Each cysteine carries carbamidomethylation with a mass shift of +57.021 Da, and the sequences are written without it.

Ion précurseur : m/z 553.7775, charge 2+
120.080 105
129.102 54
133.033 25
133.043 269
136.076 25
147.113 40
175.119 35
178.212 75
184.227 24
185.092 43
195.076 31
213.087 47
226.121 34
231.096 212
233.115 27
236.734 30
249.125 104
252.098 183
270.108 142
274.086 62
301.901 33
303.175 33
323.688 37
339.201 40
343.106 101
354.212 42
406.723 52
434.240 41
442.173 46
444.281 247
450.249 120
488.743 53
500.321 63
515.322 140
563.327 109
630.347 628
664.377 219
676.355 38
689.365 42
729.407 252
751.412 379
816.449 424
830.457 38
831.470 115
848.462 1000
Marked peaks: 120.080 Imm-F; 175.119 y_1; 231.096 a_2; 303.175 y_2; 323.688 y_5-H2O^2; 450.249 y_3; 563.327 y_4; 664.377 y_5; 751.412 y_6; 830.457 y_7-H2O; 848.462 y_7
Ranked matches: {"EEPSTLFQR": "99%"}
PTMs: none; Precursor error: +0.1 ppm; Matched intensity: 39%; Cleavages seen: 7 of 8; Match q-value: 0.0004; Measured neutral mass: 1105.540 Da; Residues the ladder does not order: none

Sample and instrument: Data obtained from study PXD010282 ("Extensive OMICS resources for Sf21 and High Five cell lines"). The study's record names Spodoptera frugiperda and Trichoplusia ni. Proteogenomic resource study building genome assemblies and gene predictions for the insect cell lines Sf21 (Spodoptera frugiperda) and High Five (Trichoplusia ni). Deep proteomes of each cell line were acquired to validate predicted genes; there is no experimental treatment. The proteins were cleaved with trypsin. Peaks come from MaxQuant's processed lists, in which most multiply charged fragments are given as 1+.